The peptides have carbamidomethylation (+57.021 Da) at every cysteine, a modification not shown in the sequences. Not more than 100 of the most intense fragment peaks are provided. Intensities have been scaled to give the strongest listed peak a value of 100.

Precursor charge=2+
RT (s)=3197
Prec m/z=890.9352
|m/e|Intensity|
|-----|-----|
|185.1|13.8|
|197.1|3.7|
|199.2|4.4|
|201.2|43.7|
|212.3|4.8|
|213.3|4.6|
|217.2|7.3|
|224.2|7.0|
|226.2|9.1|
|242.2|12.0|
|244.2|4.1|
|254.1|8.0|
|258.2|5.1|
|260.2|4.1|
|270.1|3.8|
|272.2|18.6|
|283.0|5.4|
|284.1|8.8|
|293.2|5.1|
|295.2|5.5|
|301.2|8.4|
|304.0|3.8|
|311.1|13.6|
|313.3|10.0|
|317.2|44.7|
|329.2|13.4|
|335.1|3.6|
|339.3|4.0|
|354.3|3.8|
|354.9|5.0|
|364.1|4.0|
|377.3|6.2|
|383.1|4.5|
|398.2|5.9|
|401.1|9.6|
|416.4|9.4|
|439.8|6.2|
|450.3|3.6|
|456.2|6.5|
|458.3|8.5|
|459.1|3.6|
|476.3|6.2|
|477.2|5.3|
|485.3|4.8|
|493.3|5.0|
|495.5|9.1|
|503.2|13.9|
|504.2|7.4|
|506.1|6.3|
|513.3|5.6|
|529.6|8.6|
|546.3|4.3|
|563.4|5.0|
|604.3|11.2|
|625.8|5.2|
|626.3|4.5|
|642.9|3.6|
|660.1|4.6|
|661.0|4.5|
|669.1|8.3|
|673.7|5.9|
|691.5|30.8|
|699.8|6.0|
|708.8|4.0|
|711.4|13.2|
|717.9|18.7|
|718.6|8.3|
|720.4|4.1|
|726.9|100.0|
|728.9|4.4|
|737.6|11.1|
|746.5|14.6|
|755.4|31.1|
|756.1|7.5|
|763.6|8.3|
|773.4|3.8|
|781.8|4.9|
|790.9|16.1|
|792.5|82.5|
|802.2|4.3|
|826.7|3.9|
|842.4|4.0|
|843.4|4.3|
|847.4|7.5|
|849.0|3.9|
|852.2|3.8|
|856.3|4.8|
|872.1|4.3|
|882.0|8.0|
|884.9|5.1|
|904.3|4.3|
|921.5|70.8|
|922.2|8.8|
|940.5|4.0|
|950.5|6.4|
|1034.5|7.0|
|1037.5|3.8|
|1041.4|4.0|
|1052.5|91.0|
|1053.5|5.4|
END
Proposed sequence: SLAGPSSEMETSTSVGLK
Conf.: firm
Modifications: none | Monoisotopic mass: 1779.8560 Da | Precursor error: -0.1 ppm | Bonds covered: 13 of 17 | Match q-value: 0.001 | From protein: Nuclear protein localization protein 4 homolog (Nploc4, P60670) | Precursor neutral mass: 1779.856 Da | Order taken from the database: S1-L2, P5-S6, S7-E8, L17-K18
Matched peaks: 260.2 [y_2 +LK], 317.2 [y_3 +G], 416.4 [y_4 +V], 503.2 [y_5 +S], 604.3 [y_6 +T], 691.5 [y_7 +S], 792.5 [y_8 +T], 921.5 [y_9 +E], 1052.5 [y_10 +M], 726.9 [y_14++], 755.4 [y_15++ +G], 790.9 [y_16++ +A], 201.2 [b_2 +SL], 272.2 [b_3 +A], 329.2 [b_4 +G], 513.3 [b_6 +PS], 242.2 [y_2-H2O], 1034.5 [y_10-H2O], 746.5 [y_15-H2O++], 254.1 [b_3-H2O], 311.1 [b_4-H2O], 711.4 [b_8-H2O], 842.4 [b_9-H2O], 244.2 [a_3], 301.2 [a_4], 882.0 [parent-H2O++], 1053.5 [y_10 isotope]

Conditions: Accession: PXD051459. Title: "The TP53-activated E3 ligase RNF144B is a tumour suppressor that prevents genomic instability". The sample was prepared from Mus musculus. Sample details: material: oncogene-expressing (E1A, HRas G12V) mouse embryonic fibroblasts; genotype: Rnf144b knockdown (shRNA); medium: DMEM with 10% FBS. Digest: trypsin. Precursors were fragmented using HCD; instrument: Orbitrap Eclipse. Fragment m/z values are accurate only to about 0.5.